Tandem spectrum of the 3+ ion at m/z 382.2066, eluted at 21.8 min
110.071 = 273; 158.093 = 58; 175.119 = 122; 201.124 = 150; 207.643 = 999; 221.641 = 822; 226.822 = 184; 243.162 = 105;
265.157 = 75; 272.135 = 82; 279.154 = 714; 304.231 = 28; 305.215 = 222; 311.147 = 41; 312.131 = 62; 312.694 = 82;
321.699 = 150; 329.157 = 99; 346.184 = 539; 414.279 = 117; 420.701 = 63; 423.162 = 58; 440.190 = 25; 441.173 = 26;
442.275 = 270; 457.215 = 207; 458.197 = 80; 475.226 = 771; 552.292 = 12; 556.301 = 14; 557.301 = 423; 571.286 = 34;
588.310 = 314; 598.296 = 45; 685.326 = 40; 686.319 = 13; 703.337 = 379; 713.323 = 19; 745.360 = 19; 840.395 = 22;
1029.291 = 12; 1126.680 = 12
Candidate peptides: {"[+304.2071]-HDIEGNR": "almost certain, 99%"}
Modified residues: a TMTpro tag on the N-terminus | Precursor mass error: +2.0 ppm | Explained intensity: 72% | Bond coverage: 5 of 6 | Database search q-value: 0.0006 | Neutral mass: 1143.598 Da | Residues whose order the peaks leave open: G5-N6
Peaks accounted for: 110.071 [immonium H], 158.093 [y1-17], 175.119 [y1], 221.641 [b1(2+)], 272.135 [y2-17], 279.154 [b2(2+)], 305.215 [cleaved tag], 329.157 [y3-17], 346.184 [y3], 414.279 [a1], 442.275 [b1], 457.215 [y4-18], 458.197 [y4-17], 475.226 [y4], 557.301 [b2], 571.286 [y5-17], 588.310 [y5], 685.326 [y6-18], 703.337 [y6]

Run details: Enzymatic digestion was performed using trypsin. The spectra were recorded on Orbitrap Fusion Lumos.